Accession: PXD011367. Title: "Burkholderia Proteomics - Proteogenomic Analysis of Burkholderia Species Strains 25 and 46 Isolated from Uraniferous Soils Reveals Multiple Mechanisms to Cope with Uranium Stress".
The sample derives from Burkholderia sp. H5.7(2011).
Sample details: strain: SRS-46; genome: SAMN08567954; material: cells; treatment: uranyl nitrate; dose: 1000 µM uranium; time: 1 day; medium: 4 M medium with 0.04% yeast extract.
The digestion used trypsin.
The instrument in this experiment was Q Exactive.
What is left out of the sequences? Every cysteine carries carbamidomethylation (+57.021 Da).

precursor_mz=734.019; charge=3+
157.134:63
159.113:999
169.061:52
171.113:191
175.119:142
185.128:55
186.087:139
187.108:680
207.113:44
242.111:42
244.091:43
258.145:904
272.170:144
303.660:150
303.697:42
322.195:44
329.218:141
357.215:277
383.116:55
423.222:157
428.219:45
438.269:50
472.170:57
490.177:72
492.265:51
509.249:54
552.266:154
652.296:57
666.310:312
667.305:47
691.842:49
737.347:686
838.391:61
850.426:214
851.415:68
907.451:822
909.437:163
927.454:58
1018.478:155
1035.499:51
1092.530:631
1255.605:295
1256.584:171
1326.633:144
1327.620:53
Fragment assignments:
| m/z | ion |
|---|---|
| 159.113 | a2 |
| 258.145 | b3 |
| 907.451 | y8 |
| 737.347 | y6 |
| 187.108 | b2 |
| 1092.530 | y10 |
| 666.310 | y5 |
| 1255.605 | y11 |
| 357.215 | b4 |
| 850.426 | y7 |
| 171.113 | internal VA |
| 423.222 | y3 |
| 1018.478 | y9-NH3 |
| 552.266 | y4 |
| 1326.633 | y12 |
| 329.218 | a4 |
| 186.087 | internal GQ |
| 157.134 | internal LA-CO |
| 185.128 | internal LA |
| 509.249 | y9-H2O 2+ |
| 1035.499 | y9 |
| 438.269 | b5-H2O |
| 244.091 | internal NE |
Best match: SVAVVDDSTAYGQGLANEFEK (99%)
Formula: C95H146N24O36 | Calculated mass: 2199.0332 Da | Bond coverage: 13 of 20 | Neutral mass: 2199.035 Da | Order not fixed by the main ion series: S1-V2, V5-T9, F19-K21